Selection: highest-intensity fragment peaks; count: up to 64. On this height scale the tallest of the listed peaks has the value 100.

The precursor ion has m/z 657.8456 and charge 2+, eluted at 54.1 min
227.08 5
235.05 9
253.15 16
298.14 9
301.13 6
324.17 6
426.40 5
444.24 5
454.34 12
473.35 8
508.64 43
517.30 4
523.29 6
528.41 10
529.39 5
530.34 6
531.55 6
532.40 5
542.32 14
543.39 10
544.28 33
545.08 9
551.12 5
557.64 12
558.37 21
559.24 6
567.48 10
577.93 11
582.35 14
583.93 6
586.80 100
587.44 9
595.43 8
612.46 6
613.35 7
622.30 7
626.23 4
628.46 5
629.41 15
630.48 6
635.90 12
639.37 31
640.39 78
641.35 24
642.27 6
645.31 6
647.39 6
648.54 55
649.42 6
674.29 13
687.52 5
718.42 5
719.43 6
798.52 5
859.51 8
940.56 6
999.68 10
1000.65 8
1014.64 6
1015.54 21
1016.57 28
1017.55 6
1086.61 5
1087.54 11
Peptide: HYATATLLPDGR [fairly high]
Mods: none
Mass error: +2.9 ppm
Bond coverage: 6 of 11
Peaks accounted for:
444.24	y4
1014.64	y10
301.13	b2
473.35	b4
544.28	b5
645.31	b6
542.32	b10 2+
940.56	a9
648.54	p-H2O 2+

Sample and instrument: Sample organism: Myxococcus xanthus DK 1622. Sample conditions: strain: DK1622; material: colony cells from interaction zone; medium: CTT agar (1.5%); pairing: wild type with wild type (non-boundary); genotype: wild type. Digested with trypsin. Fragmentation was carried out by CID, with LTQ Orbitrap Velos as the instrument. Fragment masses are of low resolution, good to about 0.5 m/z.